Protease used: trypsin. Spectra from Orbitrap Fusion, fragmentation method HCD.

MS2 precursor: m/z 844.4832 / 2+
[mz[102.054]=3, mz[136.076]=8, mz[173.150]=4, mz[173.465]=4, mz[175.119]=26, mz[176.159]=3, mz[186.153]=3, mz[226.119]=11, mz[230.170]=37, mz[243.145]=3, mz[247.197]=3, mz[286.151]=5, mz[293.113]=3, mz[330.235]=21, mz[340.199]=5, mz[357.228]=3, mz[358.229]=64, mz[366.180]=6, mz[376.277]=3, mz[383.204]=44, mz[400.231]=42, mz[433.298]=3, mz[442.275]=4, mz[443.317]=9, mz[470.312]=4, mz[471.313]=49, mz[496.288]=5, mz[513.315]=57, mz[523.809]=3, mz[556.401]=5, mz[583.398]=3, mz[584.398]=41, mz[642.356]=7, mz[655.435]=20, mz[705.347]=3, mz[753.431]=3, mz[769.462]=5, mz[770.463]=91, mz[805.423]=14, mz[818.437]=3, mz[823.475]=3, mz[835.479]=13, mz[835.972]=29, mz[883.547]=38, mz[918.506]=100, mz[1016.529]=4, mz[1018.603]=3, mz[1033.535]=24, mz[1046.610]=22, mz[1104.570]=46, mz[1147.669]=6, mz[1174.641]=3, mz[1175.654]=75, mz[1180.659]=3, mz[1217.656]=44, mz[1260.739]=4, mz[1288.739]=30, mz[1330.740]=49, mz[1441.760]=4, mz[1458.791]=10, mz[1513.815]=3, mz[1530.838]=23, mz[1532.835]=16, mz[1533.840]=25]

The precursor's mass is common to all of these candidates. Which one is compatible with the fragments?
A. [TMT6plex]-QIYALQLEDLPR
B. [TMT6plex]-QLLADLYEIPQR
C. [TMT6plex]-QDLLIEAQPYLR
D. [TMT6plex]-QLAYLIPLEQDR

It's B: [TMT6plex]-QLLADLYEIPQR. Compare the matched b and y ions: 5 for A, 19 for B, 3 for C and 5 for D.

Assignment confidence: secure
Interpreted peaks: imm(E) 102.054, imm(Y) 136.076, y1 175.119, int(PQ) 226.119, whole tag 230.170, y2-NH3 286.151, int(YE) 293.113, a1 330.235, b1 358.229, y3-NH3 383.204, y3 400.231, a2 443.317, b2 471.313, y4-NH3 496.288, y4 513.315, a3 556.401, b3 584.398, y5 642.356, b4 655.435, b5-NH3 753.431, b5 770.463, y6 805.423, p-H2O(2+) 835.479, p-NH3(2+) 835.972, b6 883.547, y7 918.506, y8 1033.535, b7 1046.610, y9 1104.570, b8 1175.654, y10 1217.656, a9 1260.739, b9 1288.739, y11 1330.740